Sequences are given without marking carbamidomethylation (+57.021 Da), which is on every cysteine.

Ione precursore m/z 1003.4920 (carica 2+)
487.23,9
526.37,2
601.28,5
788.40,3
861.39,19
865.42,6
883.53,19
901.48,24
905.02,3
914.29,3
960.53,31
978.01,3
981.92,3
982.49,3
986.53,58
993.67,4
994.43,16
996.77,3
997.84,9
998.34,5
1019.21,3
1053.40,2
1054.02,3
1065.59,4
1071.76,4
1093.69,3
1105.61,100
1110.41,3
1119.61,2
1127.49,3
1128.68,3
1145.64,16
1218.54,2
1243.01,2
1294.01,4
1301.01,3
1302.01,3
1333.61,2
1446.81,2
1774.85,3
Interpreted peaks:
487.23: y(5)
526.37: b(5)-H2O
601.28: y(6)
788.40: b(7)
861.39: y(8)
883.53: b(8)-H2O
901.48: b(8)
994.43: precursor-H2O 2+
1105.61: y(10)
1127.49: b(10)-H2O
1145.64: b(10)
1218.54: y(11)
1333.61: y(12)
1774.85: b(16)
Best hit: TTIEVEDIPFPYNPSAGR (prob. 99%)
Modified residues: none; Elemental formula: C90H136N22O30; Precursor error: -4.9 ppm; Matched intensity: 56%; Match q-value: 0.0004; Protein: Putative two component, sigma54 specific, transcriptional regulator (dsmv_0351, S7TPR9); Protein positions: 374-391; Protein's organism: Desulfococcus multivorans; Residues whose order the peaks leave open: T1-E6, P9-F10, P11-Y12, P14-A16, G17-R18

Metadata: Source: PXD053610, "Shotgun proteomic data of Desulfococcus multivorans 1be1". The sample was prepared from Desulfococcus multivorans DSM 2059. Sample conditions: strain: 1be1 (DSM 2059); material: cells; extract: whole-cell lysate, tryptic digest (soluble proteins, shotgun). The protease used was trypsin. Instrument = Bruker Daltonics amaZon series. Fragment m/z values are accurate only to about 0.5.